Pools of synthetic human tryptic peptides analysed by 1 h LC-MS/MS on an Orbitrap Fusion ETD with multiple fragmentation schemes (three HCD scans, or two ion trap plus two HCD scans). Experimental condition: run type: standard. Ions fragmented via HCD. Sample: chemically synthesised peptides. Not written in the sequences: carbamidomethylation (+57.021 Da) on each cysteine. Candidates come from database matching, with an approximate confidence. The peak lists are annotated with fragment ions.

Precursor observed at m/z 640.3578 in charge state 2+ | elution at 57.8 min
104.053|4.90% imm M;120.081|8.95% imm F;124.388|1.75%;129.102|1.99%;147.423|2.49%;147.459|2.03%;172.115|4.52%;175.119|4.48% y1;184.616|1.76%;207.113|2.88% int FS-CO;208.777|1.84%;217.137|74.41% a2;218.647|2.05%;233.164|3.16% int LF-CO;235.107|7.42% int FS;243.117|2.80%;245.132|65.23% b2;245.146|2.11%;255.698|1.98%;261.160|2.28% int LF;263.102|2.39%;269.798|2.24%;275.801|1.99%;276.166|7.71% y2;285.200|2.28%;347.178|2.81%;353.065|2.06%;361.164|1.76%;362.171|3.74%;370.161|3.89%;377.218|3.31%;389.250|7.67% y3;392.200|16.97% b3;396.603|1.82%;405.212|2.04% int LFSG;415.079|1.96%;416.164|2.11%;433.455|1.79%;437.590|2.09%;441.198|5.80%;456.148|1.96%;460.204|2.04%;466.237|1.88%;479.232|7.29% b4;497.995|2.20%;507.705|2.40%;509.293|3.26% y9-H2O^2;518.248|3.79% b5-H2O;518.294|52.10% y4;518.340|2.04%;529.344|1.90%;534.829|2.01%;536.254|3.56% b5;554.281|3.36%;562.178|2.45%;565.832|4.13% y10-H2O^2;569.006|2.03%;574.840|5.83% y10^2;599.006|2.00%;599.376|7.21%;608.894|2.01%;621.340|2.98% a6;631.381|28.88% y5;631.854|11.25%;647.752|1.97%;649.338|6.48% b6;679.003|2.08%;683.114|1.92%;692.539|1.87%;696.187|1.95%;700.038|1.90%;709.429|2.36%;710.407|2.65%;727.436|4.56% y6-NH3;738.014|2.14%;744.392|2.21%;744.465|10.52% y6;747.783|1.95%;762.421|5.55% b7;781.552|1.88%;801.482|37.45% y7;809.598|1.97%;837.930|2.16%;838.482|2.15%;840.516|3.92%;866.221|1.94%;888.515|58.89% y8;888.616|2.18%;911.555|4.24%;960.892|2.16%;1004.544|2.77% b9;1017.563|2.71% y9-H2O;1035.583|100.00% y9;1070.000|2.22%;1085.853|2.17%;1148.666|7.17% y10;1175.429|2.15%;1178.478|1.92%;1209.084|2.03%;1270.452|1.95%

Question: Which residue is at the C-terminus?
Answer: Arginine, symbol R.

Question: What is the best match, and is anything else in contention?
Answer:
1. MLFSGLLELTR, probability 0.99

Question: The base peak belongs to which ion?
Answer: m/z 1035.583 is assigned as y9, that is, the last 9 residues (FSGLLELTR), charge 1+.

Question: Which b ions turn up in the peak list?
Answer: b2, b3, b4, b5, b6, b7 and b9.